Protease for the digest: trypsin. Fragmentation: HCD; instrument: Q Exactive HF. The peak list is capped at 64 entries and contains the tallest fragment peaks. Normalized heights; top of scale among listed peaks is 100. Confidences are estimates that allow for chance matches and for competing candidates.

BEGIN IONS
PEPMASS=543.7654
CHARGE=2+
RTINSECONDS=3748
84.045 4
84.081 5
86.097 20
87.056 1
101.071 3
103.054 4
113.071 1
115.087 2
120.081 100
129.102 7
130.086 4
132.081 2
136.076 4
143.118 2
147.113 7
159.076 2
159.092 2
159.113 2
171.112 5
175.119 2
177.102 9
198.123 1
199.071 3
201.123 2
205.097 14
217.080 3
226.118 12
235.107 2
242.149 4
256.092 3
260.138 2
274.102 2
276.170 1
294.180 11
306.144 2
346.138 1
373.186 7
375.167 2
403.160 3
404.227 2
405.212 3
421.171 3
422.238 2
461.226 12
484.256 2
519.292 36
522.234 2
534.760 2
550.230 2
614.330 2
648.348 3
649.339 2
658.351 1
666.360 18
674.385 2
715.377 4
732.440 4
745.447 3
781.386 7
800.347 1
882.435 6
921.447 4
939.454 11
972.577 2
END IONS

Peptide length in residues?
9 residues.

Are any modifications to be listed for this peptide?
No, none to report.

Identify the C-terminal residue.
Lysine (K).

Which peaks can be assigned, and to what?
y1 = 147.113 | y2 = 294.180 | y3 = 422.238 | y4 = 519.292 | y5 = 666.360 | y6 = 781.386 | y7 = 882.435 | y8 = 939.454 | b2 = 205.097 | b3 = 306.144 | b4 = 421.171 | y1-H2O = 129.102 | y1-NH3 = 130.086 | y2-H2O = 276.170 | y3-H2O = 404.227 | y3-NH3 = 405.212 | y5-NH3 = 649.339 | y8-H2O = 921.447 | y8-H2O++ = 461.226 | b4-H2O = 403.160 | b5-H2O = 550.230 | a2 = 177.102 | parent-H2O++ = 534.760 | internal GT = 159.076 | internal PQ-CO = 198.123 | internal TD-H2O = 199.071 | internal TD = 217.080 | internal PQ = 226.118 | internal GTD-H2O = 256.092 | internal GTD = 274.102 | internal FPQ = 373.186 | imm(Q-NH3) = 84.045 | imm(K-NH3) = 84.081 | imm(Q) = 101.071 | imm(F) = 120.081

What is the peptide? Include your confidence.
FGTDFPQFK (prob. 0.99)

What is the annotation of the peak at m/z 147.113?
Ion y1 is the peak at m/z 147.113: the last residue (K), charge 1+.